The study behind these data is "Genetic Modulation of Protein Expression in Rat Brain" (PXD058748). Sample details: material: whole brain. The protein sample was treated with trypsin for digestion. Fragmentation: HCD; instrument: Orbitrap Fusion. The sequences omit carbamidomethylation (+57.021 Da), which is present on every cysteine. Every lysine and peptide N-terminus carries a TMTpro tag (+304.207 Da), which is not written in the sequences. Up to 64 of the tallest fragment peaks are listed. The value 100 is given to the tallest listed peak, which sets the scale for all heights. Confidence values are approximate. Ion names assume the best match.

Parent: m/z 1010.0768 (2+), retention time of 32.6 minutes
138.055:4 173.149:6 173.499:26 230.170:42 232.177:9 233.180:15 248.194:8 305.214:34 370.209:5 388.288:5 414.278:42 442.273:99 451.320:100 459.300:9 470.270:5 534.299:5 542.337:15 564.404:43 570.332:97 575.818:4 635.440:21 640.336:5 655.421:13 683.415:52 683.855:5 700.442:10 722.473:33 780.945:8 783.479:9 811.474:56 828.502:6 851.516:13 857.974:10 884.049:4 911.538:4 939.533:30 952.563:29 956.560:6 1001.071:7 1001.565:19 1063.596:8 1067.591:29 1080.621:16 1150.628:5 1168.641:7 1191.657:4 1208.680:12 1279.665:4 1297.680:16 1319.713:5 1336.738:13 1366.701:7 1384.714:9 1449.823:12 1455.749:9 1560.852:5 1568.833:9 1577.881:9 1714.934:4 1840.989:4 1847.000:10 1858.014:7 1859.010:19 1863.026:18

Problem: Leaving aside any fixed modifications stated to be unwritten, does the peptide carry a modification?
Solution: Nope.

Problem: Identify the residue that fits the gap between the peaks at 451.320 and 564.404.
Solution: gap=113.084; residue=leucine or isoleucine (L/I); residue mass=113.084

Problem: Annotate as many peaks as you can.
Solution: {"451.32": "y1", "564.40": "y2", "635.44": "y3", "722.47": "y4", "851.52": "y5", "952.56": "y6", "1080.62": "y7", "1208.68": "y8", "1336.74": "y9", "1449.82": "y10", "1577.88": "y11", "442.27": "b1", "570.33": "b2", "683.42": "b3", "811.47": "b4", "939.53": "b5", "1067.59": "b6", "534.30": "b6^2", "1168.64": "b7", "1297.68": "b8", "1384.71": "b9", "1455.75": "b10", "1568.83": "b11", "1063.60": "y7-NH3", "1191.66": "y8-NH3", "1319.71": "y9-NH3", "1560.85": "y11-NH3", "1150.63": "b7-H2O", "575.82": "b7-H2O^2", "1279.67": "b8-H2O", "640.34": "b8-H2O^2", "1366.70": "b9-H2O", "683.86": "b9-H2O^2", "414.28": "a1", "542.34": "a2", "655.42": "a3", "783.48": "a4", "911.54": "a5", "1001.07": "parent-H2O^2", "1001.57": "parent-NH3^2", "370.21": "internal QLQ", "305.21": "whole tag"}

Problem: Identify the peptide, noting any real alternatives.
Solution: {"HQLQQQTESALK": "confident"}